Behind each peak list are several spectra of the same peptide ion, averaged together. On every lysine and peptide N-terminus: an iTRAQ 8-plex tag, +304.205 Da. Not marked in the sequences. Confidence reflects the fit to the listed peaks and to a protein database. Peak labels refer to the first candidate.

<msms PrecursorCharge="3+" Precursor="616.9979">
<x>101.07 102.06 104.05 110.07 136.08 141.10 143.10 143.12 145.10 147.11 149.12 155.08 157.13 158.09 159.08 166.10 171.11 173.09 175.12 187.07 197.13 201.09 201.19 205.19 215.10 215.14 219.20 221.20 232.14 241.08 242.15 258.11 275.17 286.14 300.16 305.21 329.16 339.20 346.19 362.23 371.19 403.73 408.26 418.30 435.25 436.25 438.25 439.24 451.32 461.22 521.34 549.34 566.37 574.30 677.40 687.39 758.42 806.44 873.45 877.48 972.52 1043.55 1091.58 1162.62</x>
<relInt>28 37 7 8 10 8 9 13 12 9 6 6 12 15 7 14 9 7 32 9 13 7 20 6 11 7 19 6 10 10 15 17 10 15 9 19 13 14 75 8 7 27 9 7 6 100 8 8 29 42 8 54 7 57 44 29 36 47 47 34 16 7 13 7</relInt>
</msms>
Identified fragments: y(1) +R 175.12, y(2) +G 232.14, y(3) +N 346.19, y(4) +D 461.22, y(5) +L 574.30, y(6) +L 687.39, y(7) +A 758.42, y(8) +D 873.45, y(9) +V 972.52, y(10) +A 1043.55, b(1) +M 436.25, b(2) +L 549.34, b(3) +Q 677.40, b(4) +E 806.44, b(5) +A 877.48, b(7) +VD 1091.58, b(8) +A 1162.62, y(1)-NH3 158.09, y(3)-NH3 329.16, a(1) 408.26, a(2) 521.34, int. AV-CO 143.12, int. DA-CO 159.08, int. AV 171.11, int. EA-CO 173.09, int. DA 187.07, int. EA 201.09, int. VD 215.10, int. LQ 242.15, int. QE 258.11, int. AVD 286.14, int. EAV 300.16, int. LQE 371.19, Imm-Q 101.07, Imm-E 102.06, Imm-M 104.05, intact tag 305.21
Assignment: MLQEAVDALLDNGR
Est. probability: 99%
Source protein: DNA-directed RNA polymerase subunit beta' (rpoC, P0A8T7)
Stretches of unproven order: none

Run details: The sample under study is from Escherichia coli. Fragment ions were generated by HCD.